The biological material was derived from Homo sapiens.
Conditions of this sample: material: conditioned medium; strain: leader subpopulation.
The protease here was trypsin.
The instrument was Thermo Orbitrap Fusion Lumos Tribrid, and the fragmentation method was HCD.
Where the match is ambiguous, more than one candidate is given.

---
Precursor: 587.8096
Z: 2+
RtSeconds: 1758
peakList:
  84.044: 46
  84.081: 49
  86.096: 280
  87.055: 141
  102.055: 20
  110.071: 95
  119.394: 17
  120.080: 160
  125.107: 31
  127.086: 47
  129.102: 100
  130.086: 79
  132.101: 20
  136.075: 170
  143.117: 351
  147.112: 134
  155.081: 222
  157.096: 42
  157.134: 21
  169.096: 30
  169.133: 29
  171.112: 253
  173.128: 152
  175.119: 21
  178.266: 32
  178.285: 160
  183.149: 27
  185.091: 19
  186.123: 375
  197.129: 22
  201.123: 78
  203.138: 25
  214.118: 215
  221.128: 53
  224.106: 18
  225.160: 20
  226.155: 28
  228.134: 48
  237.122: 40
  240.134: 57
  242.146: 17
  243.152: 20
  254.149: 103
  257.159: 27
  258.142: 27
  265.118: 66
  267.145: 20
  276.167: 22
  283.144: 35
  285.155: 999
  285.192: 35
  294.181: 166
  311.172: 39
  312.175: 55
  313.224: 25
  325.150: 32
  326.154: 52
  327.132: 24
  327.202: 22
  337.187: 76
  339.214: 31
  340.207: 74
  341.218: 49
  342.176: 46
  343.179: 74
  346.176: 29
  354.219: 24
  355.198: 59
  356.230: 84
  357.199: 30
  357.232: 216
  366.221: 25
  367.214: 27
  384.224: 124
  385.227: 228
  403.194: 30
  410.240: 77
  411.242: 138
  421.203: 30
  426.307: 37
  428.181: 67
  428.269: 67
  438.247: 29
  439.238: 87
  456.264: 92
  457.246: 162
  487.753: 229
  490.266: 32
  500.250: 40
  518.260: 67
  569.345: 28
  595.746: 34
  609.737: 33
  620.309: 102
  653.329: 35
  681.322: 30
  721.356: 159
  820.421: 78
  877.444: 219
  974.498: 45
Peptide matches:
1) LSPGVTYYFK [0.99]
Molecular formula: C58H83N11O15; Calculated mass: 1173.6070 Da; Share of listed intensity explained: 33%; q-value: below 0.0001; Protein: Fibronectin (FN1, P02751); Species: Homo sapiens; Precursor neutral mass: 1173.605 Da; Residues the ladder does not order: L1-S2
Fragment matches: 147.112 [y1]; 294.181 [y2]; 457.246 [y3]; 620.309 [y4]; 721.356 [y5]; 820.421 [y6]; 877.444 [y7]; 974.498 [y8]; 487.753 [y8(2+)]; 201.123 [b2]; 355.198 [b4]; 129.102 [y1-H2O]; 130.086 [y1-NH3]; 337.187 [b4-H2O]; 173.128 [a2]; 327.202 [a4]; 240.134 [int(GVT-H2O)]; 254.149 [int(PGV)]; 258.142 [int(GVT)]; 428.181 [int(TYY)]; 518.260 [int(PGVTY)]; 681.322 [int(PGVTYY)]; 84.081 [immonium K-NH3]; 86.096 [immonium L/I]; 120.080 [immonium F]; 136.075 [immonium Y]